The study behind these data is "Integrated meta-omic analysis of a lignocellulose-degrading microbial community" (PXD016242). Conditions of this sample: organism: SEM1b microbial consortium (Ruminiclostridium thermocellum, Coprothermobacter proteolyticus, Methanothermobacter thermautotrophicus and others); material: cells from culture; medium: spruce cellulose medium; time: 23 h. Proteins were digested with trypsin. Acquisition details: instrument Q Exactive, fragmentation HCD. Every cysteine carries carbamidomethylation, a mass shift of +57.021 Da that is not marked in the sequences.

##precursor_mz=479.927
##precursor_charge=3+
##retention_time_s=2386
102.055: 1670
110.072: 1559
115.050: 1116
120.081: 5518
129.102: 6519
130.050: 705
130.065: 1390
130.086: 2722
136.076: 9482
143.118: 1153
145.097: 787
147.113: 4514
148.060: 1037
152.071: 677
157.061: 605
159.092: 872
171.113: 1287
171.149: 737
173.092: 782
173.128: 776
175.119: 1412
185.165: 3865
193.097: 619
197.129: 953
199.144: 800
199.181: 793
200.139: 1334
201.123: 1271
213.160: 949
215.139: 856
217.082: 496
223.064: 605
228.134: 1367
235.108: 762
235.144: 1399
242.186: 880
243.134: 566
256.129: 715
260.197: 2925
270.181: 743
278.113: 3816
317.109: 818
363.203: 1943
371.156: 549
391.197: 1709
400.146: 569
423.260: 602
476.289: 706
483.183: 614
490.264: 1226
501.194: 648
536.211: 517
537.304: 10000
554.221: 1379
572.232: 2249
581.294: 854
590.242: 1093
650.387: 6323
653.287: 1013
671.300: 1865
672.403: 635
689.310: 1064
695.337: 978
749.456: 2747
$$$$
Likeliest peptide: GGSDTTAVVLGGYLK 0.99
Explained intensity: 67%
Cleavages seen: 9 of 14
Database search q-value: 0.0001
Protein match: Aspartokinase (TEPIRE1_2138, F4LQV8)
Protein positions: 156-170
Protein's organism: Tepidanaerobacter acetatoxydans
Peak identities: 147.113 -> y1, 260.197 -> y2, 423.260 -> y3, 537.304 -> y5, 650.387 -> y6, 749.456 -> y7, 115.050 -> b2, 317.109 -> b4, 590.242 -> b7, 689.310 -> b8, 129.102 -> y1-H2O, 130.086 -> y1-NH3, 242.186 -> y2-H2O, 400.146 -> b5-H2O, 501.194 -> b6-H2O, 572.232 -> b7-H2O, 671.300 -> b8-H2O, 143.118 -> int. AV-CO, 145.097 -> int. TA-CO, 171.113 -> int. AV, 171.149 -> int. VV-CO, 173.092 -> int. TA, 185.165 -> int. VL-CO, 199.144 -> int. VV, 213.160 -> int. VL, 217.082 -> int. DT, 228.134 -> int. LGG, 270.181 -> int. AVV, 278.113 -> int. GGY, 391.197 -> int. LGGY, 136.076 -> Y immonium